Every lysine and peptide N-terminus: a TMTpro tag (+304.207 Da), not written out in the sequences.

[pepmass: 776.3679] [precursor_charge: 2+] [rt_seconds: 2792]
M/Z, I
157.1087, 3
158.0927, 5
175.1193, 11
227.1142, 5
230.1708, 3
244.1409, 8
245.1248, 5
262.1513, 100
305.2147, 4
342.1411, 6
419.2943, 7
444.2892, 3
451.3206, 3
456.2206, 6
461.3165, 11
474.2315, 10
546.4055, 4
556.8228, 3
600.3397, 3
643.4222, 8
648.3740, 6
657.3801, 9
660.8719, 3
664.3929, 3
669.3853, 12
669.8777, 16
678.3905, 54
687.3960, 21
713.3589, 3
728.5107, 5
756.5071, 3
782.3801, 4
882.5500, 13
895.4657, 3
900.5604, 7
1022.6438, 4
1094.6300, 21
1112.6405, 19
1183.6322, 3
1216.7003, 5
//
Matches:
1. RLS(+79.97)LGS(+79.97)PDSR | moderate
2. RLS(+79.97)LGSPDS(+79.97)R | very weak
Protein's organism: Mus musculus
Marked peaks under the best match: 157.11 = y1-H2O, 158.09 = y1-NH3, 175.12 = y1, 244.14 = y2-H2O, 245.12 = y2-NH3, 262.15 = y2, 305.21 = cleaved tag, 456.22 = y4-H2O, 461.32 = b1, 474.23 = y4, 546.41 = a2, 643.42 = b3-H3PO4, 713.36 = y7-H3PO4, 756.51 = b4-H3PO4

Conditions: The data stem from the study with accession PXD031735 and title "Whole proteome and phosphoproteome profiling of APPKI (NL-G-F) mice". Species of origin: Mus musculus. Recorded for this sample: material: brain. Enzyme used for proteolysis: trypsin. Instrument: Q Exactive HF, HCD.